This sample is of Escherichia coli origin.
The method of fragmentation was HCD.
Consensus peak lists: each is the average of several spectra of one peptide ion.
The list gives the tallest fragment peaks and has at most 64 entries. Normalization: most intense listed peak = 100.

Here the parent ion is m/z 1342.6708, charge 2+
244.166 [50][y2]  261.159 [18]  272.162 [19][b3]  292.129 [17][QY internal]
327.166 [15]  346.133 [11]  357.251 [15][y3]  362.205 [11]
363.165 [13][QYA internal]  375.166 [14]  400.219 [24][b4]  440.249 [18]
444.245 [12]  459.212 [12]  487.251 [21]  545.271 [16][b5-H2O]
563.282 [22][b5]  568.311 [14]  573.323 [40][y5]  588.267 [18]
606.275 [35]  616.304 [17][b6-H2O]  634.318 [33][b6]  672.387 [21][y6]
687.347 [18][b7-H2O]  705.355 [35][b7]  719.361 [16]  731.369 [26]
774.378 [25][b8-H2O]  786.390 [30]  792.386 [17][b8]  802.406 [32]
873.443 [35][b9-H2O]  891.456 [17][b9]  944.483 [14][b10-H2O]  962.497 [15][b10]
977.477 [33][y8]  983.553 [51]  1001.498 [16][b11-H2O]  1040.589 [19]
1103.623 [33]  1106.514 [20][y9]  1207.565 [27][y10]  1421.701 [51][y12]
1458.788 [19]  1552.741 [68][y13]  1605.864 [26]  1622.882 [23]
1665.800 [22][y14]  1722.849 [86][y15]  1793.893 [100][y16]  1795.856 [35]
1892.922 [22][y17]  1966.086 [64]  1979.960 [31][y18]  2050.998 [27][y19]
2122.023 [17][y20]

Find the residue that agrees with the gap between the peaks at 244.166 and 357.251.
The difference is 113.085, which corresponds to leucine or isoleucine (L/I), residue mass 113.084.

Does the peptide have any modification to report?
Yes. Modification(s): propionamide on C18.

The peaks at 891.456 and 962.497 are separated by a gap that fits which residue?
The two peaks differ by 71.041; this matches alanine (A), residue mass 71.037.

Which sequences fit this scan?
#1 SALQYAASVAGLMITTEC(+71.04)MVTDLPK	very high

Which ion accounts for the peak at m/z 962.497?
mz=962.497; ion=b10; description=the first 10 residues (SALQYAASVA), charge 1+

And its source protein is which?
Chaperonin GroEL (groEL, P0A6F5), residues 502 to 526.